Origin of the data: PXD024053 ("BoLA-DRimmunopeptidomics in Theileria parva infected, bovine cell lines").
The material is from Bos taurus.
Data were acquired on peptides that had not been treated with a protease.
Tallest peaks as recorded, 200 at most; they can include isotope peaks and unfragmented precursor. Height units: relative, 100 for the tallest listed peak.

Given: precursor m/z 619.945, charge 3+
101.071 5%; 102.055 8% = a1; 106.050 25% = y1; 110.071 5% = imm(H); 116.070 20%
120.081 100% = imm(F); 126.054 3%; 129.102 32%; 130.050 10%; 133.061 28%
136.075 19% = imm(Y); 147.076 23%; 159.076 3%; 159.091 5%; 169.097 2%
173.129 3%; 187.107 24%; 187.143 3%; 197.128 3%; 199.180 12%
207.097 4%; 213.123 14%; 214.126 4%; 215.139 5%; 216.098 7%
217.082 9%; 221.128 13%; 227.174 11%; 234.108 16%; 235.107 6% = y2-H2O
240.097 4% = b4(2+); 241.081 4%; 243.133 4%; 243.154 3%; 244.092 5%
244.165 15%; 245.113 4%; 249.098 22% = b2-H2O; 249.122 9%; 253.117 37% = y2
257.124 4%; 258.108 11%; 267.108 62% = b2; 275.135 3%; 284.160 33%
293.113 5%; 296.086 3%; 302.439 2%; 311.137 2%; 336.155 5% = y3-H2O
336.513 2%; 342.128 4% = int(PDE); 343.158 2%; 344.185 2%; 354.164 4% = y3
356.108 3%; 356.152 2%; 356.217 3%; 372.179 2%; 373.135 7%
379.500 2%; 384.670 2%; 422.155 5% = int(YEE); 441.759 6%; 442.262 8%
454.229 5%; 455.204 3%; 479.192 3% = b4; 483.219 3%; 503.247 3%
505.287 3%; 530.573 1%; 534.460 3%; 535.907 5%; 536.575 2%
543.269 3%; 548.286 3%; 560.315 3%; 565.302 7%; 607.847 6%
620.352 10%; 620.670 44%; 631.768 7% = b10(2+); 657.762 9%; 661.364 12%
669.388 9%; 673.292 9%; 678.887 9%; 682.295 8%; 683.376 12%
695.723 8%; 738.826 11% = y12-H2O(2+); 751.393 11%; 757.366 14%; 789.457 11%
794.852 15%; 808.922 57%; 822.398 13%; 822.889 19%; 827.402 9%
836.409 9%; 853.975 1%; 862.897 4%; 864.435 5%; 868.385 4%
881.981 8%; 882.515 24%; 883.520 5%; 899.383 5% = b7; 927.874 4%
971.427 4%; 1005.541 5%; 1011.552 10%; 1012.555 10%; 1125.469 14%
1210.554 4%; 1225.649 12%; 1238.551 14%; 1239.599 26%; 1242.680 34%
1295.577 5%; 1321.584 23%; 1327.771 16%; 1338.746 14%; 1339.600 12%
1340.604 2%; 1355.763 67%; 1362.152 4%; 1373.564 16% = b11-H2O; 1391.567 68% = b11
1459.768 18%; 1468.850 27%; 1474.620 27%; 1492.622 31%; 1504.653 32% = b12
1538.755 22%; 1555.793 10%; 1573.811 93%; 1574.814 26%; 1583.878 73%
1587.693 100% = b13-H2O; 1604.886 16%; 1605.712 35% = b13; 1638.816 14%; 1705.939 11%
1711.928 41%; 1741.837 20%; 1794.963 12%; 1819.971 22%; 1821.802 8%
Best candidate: EHPDEYKAYEEITFS (confidence 99%)
Molecular formula: C84H116N18O30 | Calculated monoisotopic mass: 1856.8105 Da | Explained intensity: 27% | Cleavages seen: 8 of 14 | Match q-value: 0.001 | Precursor neutral mass: 1856.813 Da | Residues the ladder does not order: E1-H2, P3-D4, E5-K7, A8-E10